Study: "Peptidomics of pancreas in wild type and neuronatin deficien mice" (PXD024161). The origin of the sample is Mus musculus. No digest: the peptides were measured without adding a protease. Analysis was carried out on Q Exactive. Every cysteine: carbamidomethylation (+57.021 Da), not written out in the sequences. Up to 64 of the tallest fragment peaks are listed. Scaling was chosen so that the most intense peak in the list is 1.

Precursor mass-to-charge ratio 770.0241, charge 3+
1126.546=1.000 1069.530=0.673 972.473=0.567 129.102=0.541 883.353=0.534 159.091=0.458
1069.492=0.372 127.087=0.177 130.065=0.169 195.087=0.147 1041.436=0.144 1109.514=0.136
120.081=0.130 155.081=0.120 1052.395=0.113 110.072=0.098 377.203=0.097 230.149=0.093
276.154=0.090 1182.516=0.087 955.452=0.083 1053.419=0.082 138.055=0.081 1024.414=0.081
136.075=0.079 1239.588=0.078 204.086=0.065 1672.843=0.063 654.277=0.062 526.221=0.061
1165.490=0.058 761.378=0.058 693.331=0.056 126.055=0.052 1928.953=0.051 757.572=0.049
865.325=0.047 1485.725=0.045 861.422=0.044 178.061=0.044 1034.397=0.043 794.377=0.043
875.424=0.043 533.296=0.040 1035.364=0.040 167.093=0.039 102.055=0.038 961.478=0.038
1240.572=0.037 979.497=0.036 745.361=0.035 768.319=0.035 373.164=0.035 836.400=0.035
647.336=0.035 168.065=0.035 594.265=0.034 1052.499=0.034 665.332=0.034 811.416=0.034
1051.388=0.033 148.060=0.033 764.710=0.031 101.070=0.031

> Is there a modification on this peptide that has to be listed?
Yes. Modification list: cyclisation to pyroglutamate on the N-terminus.

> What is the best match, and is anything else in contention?
1) (pyro)-QNGKDQNDWIGPPNNNGVTKE 99%

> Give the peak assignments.
101.070 -> immonium Q | 102.055 -> immonium E | 127.087 -> int(GP-CO) | 148.060 -> y1 | 155.081 -> int(GP) | 159.091 -> immonium W | 230.149 -> int(TK) | 276.154 -> y2 | 377.203 -> y3 | 526.221 -> b5 | 533.296 -> y5 | 594.265 -> int(PPNNNG) | 647.336 -> y6 | 654.277 -> b6 | 761.378 -> y7 | 768.319 -> b7 | 875.424 -> y8 | 883.353 -> b8 | 955.452 -> y9-NH3 | 972.473 -> y9 | 1052.395 -> b9-NH3 | 1052.499 -> y10-NH3 | 1069.530 -> y10 | 1109.514 -> y11-NH3 | 1126.546 -> y11 | 1165.490 -> b10-NH3 | 1182.516 -> b10

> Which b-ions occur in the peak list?
b5, b6, b7, b8 and b10.

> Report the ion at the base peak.
For m/z 1126.546, the assignment is y11: the last 11 residues (GPPNNNGVTKE), charge 1+.

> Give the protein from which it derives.
Pancreatic alpha-amylase 2a5 (Amy2a5, P00688), residues 361 to 381 (other genes whose proteins hold it: 3).